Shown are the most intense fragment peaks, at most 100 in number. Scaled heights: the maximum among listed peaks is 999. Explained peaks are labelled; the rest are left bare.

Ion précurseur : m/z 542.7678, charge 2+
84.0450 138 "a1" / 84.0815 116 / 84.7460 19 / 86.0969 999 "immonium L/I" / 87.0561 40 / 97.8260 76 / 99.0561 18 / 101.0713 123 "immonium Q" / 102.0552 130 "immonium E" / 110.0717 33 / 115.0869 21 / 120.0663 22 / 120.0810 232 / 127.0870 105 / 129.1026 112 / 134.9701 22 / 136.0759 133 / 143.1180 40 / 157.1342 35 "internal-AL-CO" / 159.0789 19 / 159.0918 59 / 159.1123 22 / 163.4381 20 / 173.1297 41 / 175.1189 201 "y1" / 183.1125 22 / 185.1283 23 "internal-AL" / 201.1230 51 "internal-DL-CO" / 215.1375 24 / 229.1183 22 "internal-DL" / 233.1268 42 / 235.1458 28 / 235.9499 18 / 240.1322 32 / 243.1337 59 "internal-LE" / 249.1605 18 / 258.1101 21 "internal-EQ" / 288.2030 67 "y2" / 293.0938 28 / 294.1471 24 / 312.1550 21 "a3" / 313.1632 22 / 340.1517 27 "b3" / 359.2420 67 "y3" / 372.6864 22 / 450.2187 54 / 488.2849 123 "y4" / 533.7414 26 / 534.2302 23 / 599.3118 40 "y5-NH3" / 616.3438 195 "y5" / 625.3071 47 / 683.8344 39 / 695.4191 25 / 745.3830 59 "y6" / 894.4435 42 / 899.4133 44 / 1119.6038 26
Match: (-17.03)-QDLEQEALR (almost certain)
Error: +1.3 ppm; Matched intensity: 58%; Backbone bonds with an ion: 6 of 8; Protein: NADH-quinone oxidoreductase subunit C/D (nuoC, Q9I0J9); Precursor neutral mass: 1083.521 Da

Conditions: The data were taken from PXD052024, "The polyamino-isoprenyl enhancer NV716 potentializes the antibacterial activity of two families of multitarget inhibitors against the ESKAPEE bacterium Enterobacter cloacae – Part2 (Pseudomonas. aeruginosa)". The origin of the sample is Pseudomonas aeruginosa BWHPSA046. Conditions of this sample: strain: PAO1; material: total cell lysate; extract: streptavidin enrichment of desthiobiotin-clicked proteins. Proteins were digested with trypsin. Instrument of acquisition: Q Exactive Plus. Charge deconvolution was applied to those fragments whose charge was readable.